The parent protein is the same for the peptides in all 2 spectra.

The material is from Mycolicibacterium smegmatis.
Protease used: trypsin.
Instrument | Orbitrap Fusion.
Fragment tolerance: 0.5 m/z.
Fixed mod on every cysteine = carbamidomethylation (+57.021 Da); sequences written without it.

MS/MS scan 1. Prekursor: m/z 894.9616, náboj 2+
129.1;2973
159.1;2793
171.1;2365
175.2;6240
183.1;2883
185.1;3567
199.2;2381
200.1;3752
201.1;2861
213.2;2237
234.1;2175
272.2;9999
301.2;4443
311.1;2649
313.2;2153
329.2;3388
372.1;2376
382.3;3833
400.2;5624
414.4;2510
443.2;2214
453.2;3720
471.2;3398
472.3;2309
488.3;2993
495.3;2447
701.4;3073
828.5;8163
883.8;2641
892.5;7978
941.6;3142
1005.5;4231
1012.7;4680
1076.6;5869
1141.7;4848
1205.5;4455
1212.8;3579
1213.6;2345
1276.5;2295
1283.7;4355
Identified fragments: y1 175.2, b2-H2O 183.1, b2 201.1, b3 272.2, a4 301.2, b4-H2O 311.1, b4 329.2, a5 414.4, y4 488.3, b6-H2O 495.3, y8 892.5, y9 1005.5, y10 1076.6, y11 1205.5, y12 1276.5, b14-H2O 1283.7
First choice: ISAGLAAEALGAM(ox)EEALR [almost certain]

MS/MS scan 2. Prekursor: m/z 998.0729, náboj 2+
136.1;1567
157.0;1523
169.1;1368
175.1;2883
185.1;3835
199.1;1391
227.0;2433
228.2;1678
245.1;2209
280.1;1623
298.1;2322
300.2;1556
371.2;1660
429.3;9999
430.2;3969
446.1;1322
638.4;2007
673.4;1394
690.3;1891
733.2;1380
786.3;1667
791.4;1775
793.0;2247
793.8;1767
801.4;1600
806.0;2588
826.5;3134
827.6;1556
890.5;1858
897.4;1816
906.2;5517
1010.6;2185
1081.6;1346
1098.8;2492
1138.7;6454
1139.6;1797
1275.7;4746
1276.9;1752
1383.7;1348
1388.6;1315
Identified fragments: a2 or y1-H2O 157.0, y1 175.1, b2 185.1, y13++ 638.4, y16++ 793.0, y8 826.5, y8 isotope 827.6, y18++ 906.2, y10 1010.6, y11 1081.6, b11 1098.8, y12 1138.7, y12 isotope 1139.6, y13 1275.7, y13 isotope 1276.9
First choice: LAPEPVLHGALAPGAIIAER [almost certain]

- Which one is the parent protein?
  Acyl-CoA dehydrogenase domain protein (MSMEG_6512, A0R6D7).

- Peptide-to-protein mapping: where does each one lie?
  LAPEPVLHGALAPGAIIAER (77-96), ISAGLAAEALGAMEEALR (226-243).

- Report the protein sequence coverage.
  The peptides include 38 of the 369 residues of the protein (10%).